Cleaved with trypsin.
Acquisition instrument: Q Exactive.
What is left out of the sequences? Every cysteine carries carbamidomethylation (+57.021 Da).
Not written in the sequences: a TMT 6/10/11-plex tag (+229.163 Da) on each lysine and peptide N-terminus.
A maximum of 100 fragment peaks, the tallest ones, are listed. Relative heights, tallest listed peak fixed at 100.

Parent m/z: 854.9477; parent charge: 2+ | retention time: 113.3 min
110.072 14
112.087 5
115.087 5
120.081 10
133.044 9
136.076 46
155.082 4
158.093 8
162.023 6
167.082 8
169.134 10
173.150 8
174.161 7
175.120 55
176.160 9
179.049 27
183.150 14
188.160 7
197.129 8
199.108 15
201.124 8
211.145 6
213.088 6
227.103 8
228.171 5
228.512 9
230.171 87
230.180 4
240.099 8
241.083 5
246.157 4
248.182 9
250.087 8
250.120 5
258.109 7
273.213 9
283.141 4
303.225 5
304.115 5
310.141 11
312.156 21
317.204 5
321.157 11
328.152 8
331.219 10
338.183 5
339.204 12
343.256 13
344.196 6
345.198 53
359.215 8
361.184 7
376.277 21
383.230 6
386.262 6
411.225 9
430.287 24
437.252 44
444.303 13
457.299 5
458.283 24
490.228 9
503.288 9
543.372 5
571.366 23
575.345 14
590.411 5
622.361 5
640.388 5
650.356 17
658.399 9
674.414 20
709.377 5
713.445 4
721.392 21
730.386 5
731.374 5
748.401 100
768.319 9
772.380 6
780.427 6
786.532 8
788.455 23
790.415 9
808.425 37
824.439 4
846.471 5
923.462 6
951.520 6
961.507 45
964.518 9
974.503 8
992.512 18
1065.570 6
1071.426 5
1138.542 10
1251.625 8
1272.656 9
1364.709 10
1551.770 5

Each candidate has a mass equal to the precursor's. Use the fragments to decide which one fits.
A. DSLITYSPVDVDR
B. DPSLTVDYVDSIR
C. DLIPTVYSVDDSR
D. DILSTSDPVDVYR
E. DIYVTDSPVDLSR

Pick D, DILSTSDPVDVYR. Matching the b and y ions to the spectrum gives 4 for A, 3 for B, 7 for C, 13 for D and 5 for E.

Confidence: 0.99
Assigned peaks: 112.09 imm(R-NH3); 136.08 imm(Y); 158.09 y1-NH3; 175.12 y1; 230.17 cleaved tag; 304.12 TSD internal; 312.16 DPV internal; 317.20 a1; 321.16 y2-NH3; 338.18 y2; 345.20 b1; 411.23 PVDV internal; 430.29 a2; 437.25 y3; 458.28 b2; 543.37 a3; 571.37 b3; 640.39 b4-H2O; 658.40 b4; 730.39 y6-H2O; 731.37 y6-NH3; 748.40 y6; 961.51 b7; 1138.54 y10; 1251.63 y11; 1272.66 b10; 1364.71 y12
Probable co-eluting peptide: TIMVNYNPETVSTDYDEADR/3 at m/z 854.73, with 361.18 y3; 444.30 b2; 490.23 y4; 575.35 b3; 674.41 b4; 768.32 y6; 788.46 b5; 951.52 b6; 1065.57 b7; 1071.43 y9